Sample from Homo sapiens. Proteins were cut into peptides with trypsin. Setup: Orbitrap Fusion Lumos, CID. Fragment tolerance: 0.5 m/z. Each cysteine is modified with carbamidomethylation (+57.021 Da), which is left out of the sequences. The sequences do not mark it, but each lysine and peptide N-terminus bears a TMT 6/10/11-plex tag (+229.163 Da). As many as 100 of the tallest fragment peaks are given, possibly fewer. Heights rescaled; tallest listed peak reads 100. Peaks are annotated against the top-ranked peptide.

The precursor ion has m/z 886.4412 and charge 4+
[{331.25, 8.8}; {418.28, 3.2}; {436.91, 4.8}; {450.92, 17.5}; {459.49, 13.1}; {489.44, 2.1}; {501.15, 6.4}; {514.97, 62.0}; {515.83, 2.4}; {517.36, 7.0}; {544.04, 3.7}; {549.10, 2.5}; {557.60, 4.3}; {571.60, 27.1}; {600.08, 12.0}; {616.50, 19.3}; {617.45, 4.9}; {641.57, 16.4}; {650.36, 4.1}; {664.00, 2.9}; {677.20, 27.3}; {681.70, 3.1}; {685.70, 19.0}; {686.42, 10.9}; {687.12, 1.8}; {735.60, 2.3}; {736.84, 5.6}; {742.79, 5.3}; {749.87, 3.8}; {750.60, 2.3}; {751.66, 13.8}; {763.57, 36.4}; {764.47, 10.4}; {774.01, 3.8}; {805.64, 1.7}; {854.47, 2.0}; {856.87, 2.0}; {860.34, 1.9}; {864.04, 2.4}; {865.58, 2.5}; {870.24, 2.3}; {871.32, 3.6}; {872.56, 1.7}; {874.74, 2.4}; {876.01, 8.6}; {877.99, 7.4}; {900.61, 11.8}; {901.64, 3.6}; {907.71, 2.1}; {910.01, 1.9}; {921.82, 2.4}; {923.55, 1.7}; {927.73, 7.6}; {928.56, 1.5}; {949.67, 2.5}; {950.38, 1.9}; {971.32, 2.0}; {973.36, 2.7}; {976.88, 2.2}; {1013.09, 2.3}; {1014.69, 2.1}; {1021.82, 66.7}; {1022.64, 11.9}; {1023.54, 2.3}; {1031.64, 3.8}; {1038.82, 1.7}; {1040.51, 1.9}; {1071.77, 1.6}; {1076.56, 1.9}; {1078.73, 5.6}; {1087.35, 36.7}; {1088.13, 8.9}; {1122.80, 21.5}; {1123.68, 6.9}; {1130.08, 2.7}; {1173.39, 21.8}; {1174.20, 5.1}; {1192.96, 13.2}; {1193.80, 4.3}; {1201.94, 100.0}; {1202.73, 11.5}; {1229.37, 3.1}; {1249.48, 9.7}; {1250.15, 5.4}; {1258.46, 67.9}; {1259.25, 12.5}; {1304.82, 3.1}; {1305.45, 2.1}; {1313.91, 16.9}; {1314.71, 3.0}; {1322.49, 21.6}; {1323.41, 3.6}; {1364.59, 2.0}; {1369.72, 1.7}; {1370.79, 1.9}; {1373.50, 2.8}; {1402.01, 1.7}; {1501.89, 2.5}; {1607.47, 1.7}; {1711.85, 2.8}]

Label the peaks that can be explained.
544.04 y9^2+; 685.70 y12^2+ +GPE; 864.04 y15^2+ +VEE; 907.71 y16^2+ +S; 1021.82 y18^2+ +PM; 1087.35 y19^2+ +M; 1122.80 y20^2+ +A; 1173.39 y21^2+ +T; 1201.94 y22^2+ +G; 1258.46 y23^2+ +L; 1322.49 y24^2+ +Q; 418.28 b2 +TS; 517.36 b3 +V; 616.50 b4 +V; 763.57 b5 +F; 900.61 b6 +H; 450.92 b6^2+; 514.97 b7^2+ +Q; 571.60 b8^2+ +L; 600.08 b9^2+ +G; 1501.89 b12 +TAM; 751.66 b12^2+; 865.58 b14^2+ +PM; 1229.37 b21^2+; 1373.50 b23^2+ +CQ; 876.01 y24-H2O^3+; 641.57 b10-H2O^2+; 489.44 a3; 331.25 y2 or b1; 1192.96 y22-H2O^2+ or y22-NH3^2+; 1249.48 y23-H2O^2+ or y23-NH3^2+; 617.45 b4 13C; 764.47 b5 13C; 901.64 b6 13C

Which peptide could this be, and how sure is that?
1. TSVVFHQLGTAMPMSVEEGPECQGPVVDRR (very high)

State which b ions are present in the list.
b2, b3, b4, b5, b6, b7, b8, b9, b12, b14, b21 and b23.